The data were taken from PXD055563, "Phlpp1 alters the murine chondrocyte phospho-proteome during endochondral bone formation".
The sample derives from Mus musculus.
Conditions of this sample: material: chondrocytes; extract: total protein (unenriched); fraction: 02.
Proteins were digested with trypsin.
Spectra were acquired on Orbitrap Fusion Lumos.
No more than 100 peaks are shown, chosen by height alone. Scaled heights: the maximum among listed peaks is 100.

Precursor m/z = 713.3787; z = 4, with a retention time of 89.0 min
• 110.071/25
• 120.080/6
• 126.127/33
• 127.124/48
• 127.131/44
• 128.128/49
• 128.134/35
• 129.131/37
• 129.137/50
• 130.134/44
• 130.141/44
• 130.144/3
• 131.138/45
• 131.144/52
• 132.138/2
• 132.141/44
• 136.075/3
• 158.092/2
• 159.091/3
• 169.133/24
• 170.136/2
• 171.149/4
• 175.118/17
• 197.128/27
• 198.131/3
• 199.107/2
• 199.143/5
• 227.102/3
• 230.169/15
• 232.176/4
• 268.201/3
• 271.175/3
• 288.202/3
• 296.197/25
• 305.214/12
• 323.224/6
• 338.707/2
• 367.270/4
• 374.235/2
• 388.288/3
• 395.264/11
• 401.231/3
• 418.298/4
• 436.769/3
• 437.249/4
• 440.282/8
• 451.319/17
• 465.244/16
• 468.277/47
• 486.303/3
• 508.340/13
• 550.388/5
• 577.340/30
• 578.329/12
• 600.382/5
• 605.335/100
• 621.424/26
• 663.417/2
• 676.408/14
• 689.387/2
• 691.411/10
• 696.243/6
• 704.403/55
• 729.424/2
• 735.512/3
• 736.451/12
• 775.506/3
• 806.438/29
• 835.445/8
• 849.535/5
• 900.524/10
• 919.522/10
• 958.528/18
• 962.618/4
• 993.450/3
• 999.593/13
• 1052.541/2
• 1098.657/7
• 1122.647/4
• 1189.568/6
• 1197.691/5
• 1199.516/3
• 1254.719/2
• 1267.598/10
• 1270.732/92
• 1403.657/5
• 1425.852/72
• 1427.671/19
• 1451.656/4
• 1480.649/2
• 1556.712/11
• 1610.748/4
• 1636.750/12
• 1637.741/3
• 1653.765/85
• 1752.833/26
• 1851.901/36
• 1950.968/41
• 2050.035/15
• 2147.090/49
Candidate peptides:
  [TMTpro]-YHVPVVVVPEGSTSDTQEQAILR and a sodium ion in place of a proton (+21.982 Da), position not fixed by the fragments - 90%
Species: Mus musculus
Annotated peaks: y1 (175.118), y2 (288.202), y5 (600.382), y6 (729.424), y8 (958.528), y13 (1427.671), y14 (1556.712), y15 (1653.765), y16 (1752.833), y17 (1851.901), y18 (1950.968), y19 (2050.035), y20 (2147.090), b1 (468.277), b2 (605.335), b3 (704.403), b4++ (401.231), b5 (900.524), b6 (999.593), b7 (1098.657), y1-NH3 (158.092), y2-NH3 (271.175), y15-NH3 (1636.750), b17-H2O++ (1052.541), a1 (440.282), a2 (577.340), a3 (676.408), int. VP-CO (169.133), int. VV-CO (171.149), int. VP (197.128), int. PE-CO (199.107), int. VV (199.143), int. PE (227.102), int. VPV (296.197), int. VPVV (395.264), immonium H (110.071), immonium Y (136.075), tag ion (305.214), tag reporter (126.127), tag reporter (127.124), tag reporter (127.131), tag reporter (128.128), tag reporter (128.134), tag reporter (129.131), tag reporter (129.137), tag reporter (130.134), tag reporter (130.141), tag reporter (130.144), tag reporter (131.138), tag reporter (131.144), tag reporter (132.138), tag reporter (132.141), int. VP-CO isotope (170.136), int. VP isotope (198.131), y15-NH3 isotope (1637.741)